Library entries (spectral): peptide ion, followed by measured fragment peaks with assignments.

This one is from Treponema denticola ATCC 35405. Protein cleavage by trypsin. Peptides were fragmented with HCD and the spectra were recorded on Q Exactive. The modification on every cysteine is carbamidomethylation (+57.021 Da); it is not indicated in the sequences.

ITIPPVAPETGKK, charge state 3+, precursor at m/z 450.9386
120.081 30
126.055 10
128.107 58
129.102 100 y1-H2O+
130.086 18 y1-NH3+
136.076 39
141.102 10 int. AP-CO
142.123 17
143.118 30 int. VA-CO
147.113 29 y1+
158.093 10
167.118 7 int. PP-CO
169.097 7 int. AP
169.134 41
171.113 8 int. VA
175.119 34
177.102 9
183.149 12 int. IP-CO
186.124 37 int. GK
187.144 45 a2+
195.113 10 int. PP
197.129 53 b2-H2O+
199.108 10 int. PE-CO
211.144 11 int. IP
215.139 24 b2+
227.102 19 int. PE
251.103 9
266.187 4
268.165 18 int. PVA
275.208 10 y2+
287.172 14 int. TGK
290.147 8
294.182 38 int. PPV
296.160 7
310.213 12 b3-H2O+
312.193 6 int. TIP
328.151 14 int. PET
330.190 13 y6++
332.230 10 y3+
365.219 39 int. PPVA
407.264 9 b4-H2O+
425.277 11 b4+
432.257 10
433.277 38 y4+
463.769 23 y9++
512.296 35 y10++
513.266 18 int. PETGK
522.331 9 b5+
531.276 9
539.778 12
540.278 18
544.315 11 y5-H2O+
562.320 13 y5+
584.304 6
597.792 14
641.362 7 y6-H2O+
644.340 6
645.342 11
659.373 68 y6+
712.407 6
730.411 40 y7+
731.403 11
829.475 18 y8+
926.535 34 y9+
Probability correct: 0.99